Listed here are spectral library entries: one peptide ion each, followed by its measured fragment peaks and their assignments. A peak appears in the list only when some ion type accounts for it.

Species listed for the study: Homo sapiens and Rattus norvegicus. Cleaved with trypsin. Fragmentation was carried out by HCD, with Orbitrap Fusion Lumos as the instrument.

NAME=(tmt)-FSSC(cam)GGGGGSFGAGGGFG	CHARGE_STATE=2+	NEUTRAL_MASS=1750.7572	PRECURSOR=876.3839
M/Z	Rel. Int.	Annotation
120.082	1.00	imm. F
133.044	0.04	imm. C(cam)
172.073	0.08	int. GGG
186.088	0.03	int. GAG
205.099	0.14	y2-H2O+
223.109	0.16	y2+
229.095	0.03	int. GGGG
230.172	0.57	cleaved tag
243.110	0.04	int. GAGG
262.120	0.04	y3-H2O+
274.120	0.06	int. GSF-H2O
292.131	0.03	int. GSF
319.141	0.04	y4-H2O+
349.246	0.09	a1+
377.241	0.17	b1+
436.279	0.05	a2+
464.273	0.14	b2+
523.311	0.04	a3+
533.294	0.04	b3-H2O+
551.306	0.10	b3+
683.342	0.12	a4+
693.327	0.03	b4-H2O+
711.338	0.13	b4+
740.362	0.03	a5+
768.359	0.10	b5+
797.386	0.03	a6+
825.381	0.18	b6+
854.409	0.04	a7+
882.402	0.14	b7+
911.429	0.04	a8+
939.426	0.15	b8+
968.451	0.04	a9+
996.447	0.19	b9+
1055.483	0.16	a10+
1065.468	0.16	b10-H2O+
1083.479	0.20	b10+
1202.553	0.08	a11+
1230.549	0.03	b11+
1287.570	0.05	b12+
Estimated confidence: 99%

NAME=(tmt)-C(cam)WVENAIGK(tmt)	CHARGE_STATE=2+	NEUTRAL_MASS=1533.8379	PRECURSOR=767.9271
M/Z	Rel. Int.	Annotation
102.056	0.02	imm. E
133.044	0.03	imm. C(cam)
159.092	0.04	imm. W
230.172	1.00	cleaved tag
358.267	0.03	y1-H2O+
362.209	0.10	a1+
376.278	0.23	y1+
390.203	0.19	b1+
433.300	0.18	y2+
546.386	0.05	y3+
548.288	0.07	a2+
576.285	0.13	b2+
617.422	0.04	y4+
647.358	0.04	a3+
675.356	0.07	b3+
731.467	0.05	y5+
759.417	0.02	precursor-NH3++
804.398	0.11	b4+
860.510	0.04	y6+
918.442	0.12	b5+
989.477	0.10	b6+
1102.565	0.02	b7+
1103.563	0.03	b7+ iso1
Estimated confidence: 99%

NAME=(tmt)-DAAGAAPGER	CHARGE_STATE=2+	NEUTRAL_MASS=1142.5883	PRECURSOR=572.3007
M/Z	Rel. Int.	Annotation
102.056	0.03	imm. E
112.088	0.10	imm. R-NH3
155.083	0.14	int. PG
158.093	0.12	y1-NH3+
175.120	0.84	y1+
187.073	0.04	int. GE
200.104	0.03	int. AAG
226.120	0.07	int. APG
230.172	0.39	cleaved tag
271.142	0.06	int. AAGA
284.126	0.24	int. PGE
287.137	0.05	y2-NH3+
304.164	0.03	y2+
317.204	0.09	a1+
344.159	0.09	y3-NH3+
345.199	0.49	b1+
355.163	0.03	int. APGE
388.242	0.17	a2+
416.237	0.26	b2+
441.212	0.73	y4-NH3+
458.239	0.28	y4+
459.279	0.07	a3+
487.275	0.20	b3+
512.250	0.11	y5-NH3+
529.275	0.09	y5+
544.296	0.44	b4+
563.301	0.05	precursor-H2O++
587.339	0.26	a5+
600.313	0.07	y6+
615.334	1.00	b5+
657.336	0.18	y7+
658.377	0.16	a6+
686.372	0.68	b6+
728.373	0.22	y8+
799.410	0.90	y9+
840.445	0.07	b8+
941.497	0.03	a9+
969.491	0.04	b9+
Estimated confidence: 99%

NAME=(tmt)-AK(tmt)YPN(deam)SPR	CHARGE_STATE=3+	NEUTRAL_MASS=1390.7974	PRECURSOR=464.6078
M/Z	Rel. Int.	Annotation
112.088	0.10	imm. R-NH3
136.077	0.08	imm. Y
158.093	0.13	y1-NH3+
175.120	0.47	y1+
230.172	0.73	cleaved tag
255.147	0.23	y2-NH3+
272.174	0.16	y2+
273.214	0.06	a1+
301.209	0.10	b1+
329.738	0.11	b2++
341.196	0.04	y3-H2O+
342.180	0.06	y3-NH3+
359.206	1.00	y3+
411.271	0.15	b3++
474.234	0.09	y4+
517.311	0.40	b5++
560.828	0.09	b6++
571.288	0.09	y5+
Estimated confidence: 99%